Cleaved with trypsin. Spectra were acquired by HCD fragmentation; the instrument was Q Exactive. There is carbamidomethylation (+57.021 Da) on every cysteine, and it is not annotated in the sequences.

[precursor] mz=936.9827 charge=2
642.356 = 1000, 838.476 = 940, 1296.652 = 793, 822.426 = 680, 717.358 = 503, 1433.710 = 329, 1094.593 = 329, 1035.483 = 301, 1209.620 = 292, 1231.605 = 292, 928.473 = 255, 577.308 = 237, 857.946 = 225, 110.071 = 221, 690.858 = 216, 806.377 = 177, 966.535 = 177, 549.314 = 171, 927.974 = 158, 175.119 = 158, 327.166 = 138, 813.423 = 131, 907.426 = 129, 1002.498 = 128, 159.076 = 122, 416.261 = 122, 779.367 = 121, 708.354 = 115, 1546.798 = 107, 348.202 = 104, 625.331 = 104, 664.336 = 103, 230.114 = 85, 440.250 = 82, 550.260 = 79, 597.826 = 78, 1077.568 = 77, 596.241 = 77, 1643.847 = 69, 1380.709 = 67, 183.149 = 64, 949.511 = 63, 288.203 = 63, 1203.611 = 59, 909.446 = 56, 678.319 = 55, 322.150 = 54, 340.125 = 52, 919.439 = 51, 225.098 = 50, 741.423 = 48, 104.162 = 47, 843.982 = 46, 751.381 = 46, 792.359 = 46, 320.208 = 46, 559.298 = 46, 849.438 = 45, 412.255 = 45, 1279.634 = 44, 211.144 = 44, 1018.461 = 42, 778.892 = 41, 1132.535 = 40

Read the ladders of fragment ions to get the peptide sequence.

The precursor at m/z 936.9827, charge 2+, has a neutral mass of 1871.951 Da.

In the y series, reading runs from the C-terminus and begins at water plus a proton (19.018):
y1 175.119: +156.101 = R
y2 288.203: +113.084 = L/I
y3 416.261: +128.058 = Q
y5 642.356: +226.095 = a mass that would fit E + P
y6 741.423: +99.067 = V
y7 838.476: +97.053 = P
y8 966.535: +128.059 = Q
y9 1094.593: +128.058 = Q
y10 1209.620: +115.027 = D
y11 1296.652: +87.032 = S
y12 1433.710: +137.058 = H
y13 1546.798: +113.088 = L/I
y14 1643.847: +97.049 = P
Mass difference, last y ion to MH+: 229.11 = a mass that would fit Q + T

We read the b series from the N-terminus, starting from a proton (1.007):
b2 159.076: +158.069 = a mass that would fit A + S, or G + T
b3 230.114: +71.038 = A
b4 327.166: +97.052 = P
b5 440.250: +113.084 = L/I
b6 577.308: +137.058 = H
b7 664.336: +87.028 = S
b8 779.367: +115.031 = D
b9 907.426: +128.059 = Q
b10 1035.483: +128.057 = Q
b11 1132.535: +97.052 = P
b12 1231.605: +99.070 = V

That gives [gap 158.069]APLHSDQQPV[gap 226.095]QLR; these steps do not settle the rest. L = Leu or Ile.

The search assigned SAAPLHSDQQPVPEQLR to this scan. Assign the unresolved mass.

SA accounts for the 158.069 gap (calc. 158.069).
PE accounts for the 226.095 gap (calc. 226.095).
Total: 1871.949 Da calculated, 1871.951 Da from the precursor.

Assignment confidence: almost certain
Marked peaks:
m/z 175.119: y1
m/z 288.203: y2
m/z 416.261: y3
m/z 642.356: y5
m/z 741.423: y6
m/z 838.476: y7
m/z 966.535: y8
m/z 1094.593: y9
m/z 1209.620: y10
m/z 1296.652: y11
m/z 1433.710: y12
m/z 717.358: y12 2+
m/z 1546.798: y13
m/z 1643.847: y14
m/z 822.426: y14 2+
m/z 857.946: y15 2+
m/z 159.076: b2
m/z 230.114: b3
m/z 327.166: b4
m/z 440.250: b5
m/z 577.308: b6
m/z 664.336: b7
m/z 779.367: b8
m/z 907.426: b9
m/z 1035.483: b10
m/z 1132.535: b11
m/z 1231.605: b12
m/z 625.331: y5-NH3
m/z 949.511: y8-NH3
m/z 1077.568: y9-NH3
m/z 1279.634: y11-NH3
m/z 708.354: y12-H2O 2+
m/z 813.423: y14-H2O 2+
m/z 849.438: y15-NH3 2+
m/z 559.298: b6-H2O
m/z 1018.461: b10-NH3
m/z 412.255: a5
m/z 549.314: a6
m/z 1203.611: a12
m/z 927.974: prec-H2O 2+
m/z 928.473: prec-NH3 2+
m/z 183.149: internal PL-CO
m/z 211.144: internal PL
m/z 225.098: internal HS
m/z 340.125: internal HSD
m/z 348.202: internal PLH
m/z 550.260: internal PLHSD
m/z 678.319: internal PLHSDQ
m/z 110.071: imm. H